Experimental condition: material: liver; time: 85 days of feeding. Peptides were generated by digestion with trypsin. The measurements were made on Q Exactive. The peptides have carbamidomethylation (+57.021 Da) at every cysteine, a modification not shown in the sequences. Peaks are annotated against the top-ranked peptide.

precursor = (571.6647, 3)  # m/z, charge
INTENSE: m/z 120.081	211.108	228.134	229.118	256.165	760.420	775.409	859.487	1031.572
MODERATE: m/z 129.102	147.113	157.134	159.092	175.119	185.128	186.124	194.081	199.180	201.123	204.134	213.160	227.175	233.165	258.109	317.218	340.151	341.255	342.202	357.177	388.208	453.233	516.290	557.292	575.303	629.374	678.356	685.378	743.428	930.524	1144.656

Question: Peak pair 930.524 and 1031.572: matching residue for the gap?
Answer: gap=101.048; residue=threonine (T); residue mass=101.048

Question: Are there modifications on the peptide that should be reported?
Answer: Nope.

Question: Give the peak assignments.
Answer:
129.102: y1-H2O
147.113: y1
186.124: y2-H2O
199.180: int(LL-CO)
201.123: int(EV-CO)
204.134: y2
211.108: b2-NH3
213.160: int(VL)
227.175: int(LL)
228.134: b2
229.118: int(EV)
258.109: int(QE)
317.218: y3
340.151: b3-NH3
342.202: int(EVL)
357.177: b3
516.290: y10++
557.292: y5-H2O
575.303: y5
629.374: y12++
743.428: y14++
760.420: y7
859.487: y8
930.524: y9
1031.572: y10
1144.656: y11

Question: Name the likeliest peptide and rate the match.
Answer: VQEVLLTAVGKEELGK, probability 0.99

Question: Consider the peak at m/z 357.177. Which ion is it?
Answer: The peak at m/z 357.177 is b3: the first 3 residues (VQE), charge 1+.

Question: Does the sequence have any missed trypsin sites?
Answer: It contains 1, located after K11.

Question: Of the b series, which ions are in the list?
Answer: b2 and b3.

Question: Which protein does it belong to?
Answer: Hypoxia up-regulated protein 1 (hyou1, A0A8C4DSY5), residues 383 to 398.